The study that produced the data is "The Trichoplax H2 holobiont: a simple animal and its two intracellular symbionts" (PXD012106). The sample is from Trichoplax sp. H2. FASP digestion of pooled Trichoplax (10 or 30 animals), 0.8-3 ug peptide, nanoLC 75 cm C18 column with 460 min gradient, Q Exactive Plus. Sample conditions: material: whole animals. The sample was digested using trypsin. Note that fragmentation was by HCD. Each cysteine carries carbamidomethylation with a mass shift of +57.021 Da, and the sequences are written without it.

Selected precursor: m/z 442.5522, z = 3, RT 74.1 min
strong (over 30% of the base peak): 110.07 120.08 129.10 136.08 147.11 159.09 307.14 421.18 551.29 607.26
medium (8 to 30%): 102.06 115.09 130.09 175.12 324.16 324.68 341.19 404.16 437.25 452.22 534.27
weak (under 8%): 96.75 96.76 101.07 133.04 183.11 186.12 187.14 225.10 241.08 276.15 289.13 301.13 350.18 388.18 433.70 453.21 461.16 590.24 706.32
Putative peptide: VSHLNPAWNCK (prob. 99%)
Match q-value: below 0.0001
Order taken from the database: V1-H3
Peak identities:
551.29  b5
129.10  y1-H2O
307.14  y2
607.26  y4
110.07  H immonium
147.11  y1
421.18  y3
159.09  W immonium
130.09  y1-NH3
452.22  int SHLN
534.27  b5-NH3
437.25  b4
404.16  y3-NH3
324.68  b6++
324.16  b3
301.13  int WN
289.13  y2-H2O
225.10  int SH
388.18  y6++
276.15  b5++
461.16  int WNC
590.24  y4-NH3
133.04  C(cam) immonium